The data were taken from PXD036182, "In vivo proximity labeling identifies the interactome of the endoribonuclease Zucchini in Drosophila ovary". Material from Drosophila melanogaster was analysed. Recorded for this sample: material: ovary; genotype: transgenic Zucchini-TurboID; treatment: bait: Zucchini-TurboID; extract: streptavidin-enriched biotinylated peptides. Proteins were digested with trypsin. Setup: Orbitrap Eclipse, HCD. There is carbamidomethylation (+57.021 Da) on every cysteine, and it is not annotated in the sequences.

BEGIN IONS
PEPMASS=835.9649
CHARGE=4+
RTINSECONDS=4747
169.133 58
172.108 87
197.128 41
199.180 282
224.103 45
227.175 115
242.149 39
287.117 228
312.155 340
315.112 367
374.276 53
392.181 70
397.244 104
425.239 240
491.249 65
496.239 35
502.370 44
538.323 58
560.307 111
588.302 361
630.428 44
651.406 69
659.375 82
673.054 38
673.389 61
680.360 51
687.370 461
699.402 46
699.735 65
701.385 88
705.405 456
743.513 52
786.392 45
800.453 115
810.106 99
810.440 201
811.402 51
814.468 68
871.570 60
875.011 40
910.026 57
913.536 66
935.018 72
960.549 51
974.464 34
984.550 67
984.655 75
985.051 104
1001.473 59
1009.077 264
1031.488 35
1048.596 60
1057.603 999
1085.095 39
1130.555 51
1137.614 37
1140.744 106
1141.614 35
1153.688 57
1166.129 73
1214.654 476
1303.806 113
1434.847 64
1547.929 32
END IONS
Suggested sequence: IIPVDIYVPGCPPTAEALMYGVLQLQKKVK
Estimated probability: 0.99
Runners-up: n/a
PTMs: only the fixed ones
Molecular formula: C155H254N36O41S2
Monoisotopic mass: 3339.8339 Da
Error: -1.0 ppm
Source protein: Probable NADH dehydrogenase [ubiquinone] iron-sulfur protein 7, mitochondrial (ND-20, Q9VXK7)
Organism: Drosophila melanogaster
Stretches of unproven order: P3-D5, A15-A17, G21-V22, K28-K30
Ions assigned:
internal PV-CO 169.13
internal PV 197.13
a2+ 199.18
b2+ 227.18
internal LQ 242.15
internal PVD 312.16
internal PGC 315.11
y3+ 374.28
internal DIY 392.18
internal IPVD 425.24
internal VDIY 491.25
internal PPTAE 496.24
y4+ 502.37
b5+ 538.32
internal PVDIY 588.30
y5+ 630.43
b6+ 651.41
y18+++ 673.05
y18+++ M+1 673.39
internal PVDIYV 687.37
y19+++ 705.41
y6+ 743.51
y22+++ 810.11
y22+++ M+1 810.44
b7+ 814.47
y7+ 871.57
y16++ 910.03
b8+ 913.54
y17++ 960.55
y8+ 984.66
y18++ 1009.08
y19-H2O++ 1048.60
y19++ 1057.60
y20++ 1137.61
y10+ 1140.74
y21++ 1166.13
y22++ 1214.65
y11+ 1303.81
y12+ 1434.85
y13+ 1547.93